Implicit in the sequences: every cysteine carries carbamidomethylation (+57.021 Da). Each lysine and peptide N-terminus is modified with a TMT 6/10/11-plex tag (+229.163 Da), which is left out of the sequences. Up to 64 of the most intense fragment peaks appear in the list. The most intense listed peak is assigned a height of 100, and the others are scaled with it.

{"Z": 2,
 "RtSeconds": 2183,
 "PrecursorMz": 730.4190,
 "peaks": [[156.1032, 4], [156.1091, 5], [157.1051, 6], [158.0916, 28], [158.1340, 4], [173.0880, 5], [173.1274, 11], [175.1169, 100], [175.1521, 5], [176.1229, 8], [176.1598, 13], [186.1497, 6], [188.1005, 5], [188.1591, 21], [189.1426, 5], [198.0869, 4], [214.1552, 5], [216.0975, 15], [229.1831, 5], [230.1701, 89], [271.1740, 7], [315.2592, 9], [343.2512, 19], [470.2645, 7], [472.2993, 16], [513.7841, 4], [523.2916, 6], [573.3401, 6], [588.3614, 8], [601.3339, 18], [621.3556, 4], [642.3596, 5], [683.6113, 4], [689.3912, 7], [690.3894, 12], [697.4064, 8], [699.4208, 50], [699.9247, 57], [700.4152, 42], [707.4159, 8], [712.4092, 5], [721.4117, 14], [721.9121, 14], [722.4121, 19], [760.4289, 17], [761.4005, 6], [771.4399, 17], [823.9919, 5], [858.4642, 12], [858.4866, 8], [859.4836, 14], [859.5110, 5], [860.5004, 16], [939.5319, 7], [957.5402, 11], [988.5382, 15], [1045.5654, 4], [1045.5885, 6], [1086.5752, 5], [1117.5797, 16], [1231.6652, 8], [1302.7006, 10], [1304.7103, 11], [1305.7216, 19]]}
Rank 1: LEEVASVSQLR
Confidence: firm, 99%
PTMs: only the fixed ones | Chemical formula: C60[13C]4H111N16[15N]O21 | Monoisotopic mass: 1458.8245 Da | Error: -0.7 ppm | Matched intensity: 56% | Bond coverage: 8 of 10 | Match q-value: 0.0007 | Measured neutral mass: 1458.823 Da
Fragment matches:
158.0916 y1-NH3+
175.1169 y1+
188.1005 int. SQ-CO
198.0869 int. SQ-H2O
216.0975 int. SQ
230.1701 cleaved tag
271.1740 y2-NH3+
315.2592 a1+
343.2512 b1+
472.2993 b2+
573.3401 a3+
601.3339 b3+
689.3912 y6+
700.4152 b4+
721.4117 precursor-H2O++
721.9121 precursor-NH3++
722.4121 precursor-NH3++ 13C
760.4289 y7+
771.4399 b5+
858.4866 b6+
859.5110 y8+
939.5319 b7-H2O+
957.5402 b7+
988.5382 y9+
1117.5797 y10+

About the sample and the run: Sample conditions: organism: Haematococcus pluvialis; material: extracellular vesicles from culture medium; treatment: high light (350 µmol/m2/s) and sodium acetate (45 mM) stress; extract: exosome protein extraction kit, tryptic peptides; method: TMT labelling, HPLC fractionation, LC-MS/MS. Digestion of the proteins employed trypsin.